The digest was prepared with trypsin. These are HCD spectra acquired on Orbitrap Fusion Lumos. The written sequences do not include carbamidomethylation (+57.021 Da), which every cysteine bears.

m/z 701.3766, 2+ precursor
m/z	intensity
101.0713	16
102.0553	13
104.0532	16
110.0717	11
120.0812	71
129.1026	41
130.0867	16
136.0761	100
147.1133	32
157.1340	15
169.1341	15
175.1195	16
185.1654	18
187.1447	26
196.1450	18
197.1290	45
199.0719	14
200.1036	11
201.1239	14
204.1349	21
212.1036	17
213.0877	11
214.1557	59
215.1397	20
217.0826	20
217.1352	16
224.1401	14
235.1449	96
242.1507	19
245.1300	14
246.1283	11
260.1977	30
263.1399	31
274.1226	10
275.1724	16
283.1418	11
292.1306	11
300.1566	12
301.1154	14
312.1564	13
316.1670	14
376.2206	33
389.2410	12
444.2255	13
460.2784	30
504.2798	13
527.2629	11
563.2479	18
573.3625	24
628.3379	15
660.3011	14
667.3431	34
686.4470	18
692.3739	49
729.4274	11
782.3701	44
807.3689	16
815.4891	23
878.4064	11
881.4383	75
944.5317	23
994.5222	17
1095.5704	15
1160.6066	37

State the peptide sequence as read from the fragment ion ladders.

The precursor's neutral mass is 1400.739 Da, given m/z 701.3766 and charge 2+.

The y series goes from the C-terminus, and its starting value is water plus a proton (19.018):
y1 147.1133: +128.0955 = K
y2 260.1977: +113.0844 = L/I
y3 389.2410: +129.0433 = E
y4 460.2784: +71.0374 = A
y5 573.3625: +113.0841 = L/I
y6 686.4470: +113.0845 = L/I
y7 815.4891: +129.0421 = E
y8 944.5317: +129.0426 = E
y10 1160.6066: +216.0749 = maybe D + T, or E + S; order not shown
Step from the final y ion to the whole peptide (MH+): 241.14 = maybe L/I + Q; order not shown

So far the sequence reads {241.14}{216.0749}EELLAELK, with masses in place of the unread parts. L is written for L/I.

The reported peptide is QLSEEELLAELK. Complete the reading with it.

241.14 = QL (calculated 241.143)
216.0749 = SE (calculated 216.075)
The whole peptide comes to 1400.740 Da, against 1400.739 measured.

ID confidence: 0.99
Annotated peaks: 147.1133: y_1, 260.1977: y_2, 389.2410: y_3, 460.2784: y_4, 573.3625: y_5, 686.4470: y_6, 815.4891: y_7, 944.5317: y_8, 1160.6066: y_10, 242.1507: b_2, 129.1026: y_1-H2O, 130.0867: y_1-NH3, 224.1401: b_2-H2O, 312.1564: b_3-NH3, 101.0713: a_1, 214.1557: a_2, 692.3739: p-H2O^2+, 102.0553: imm. E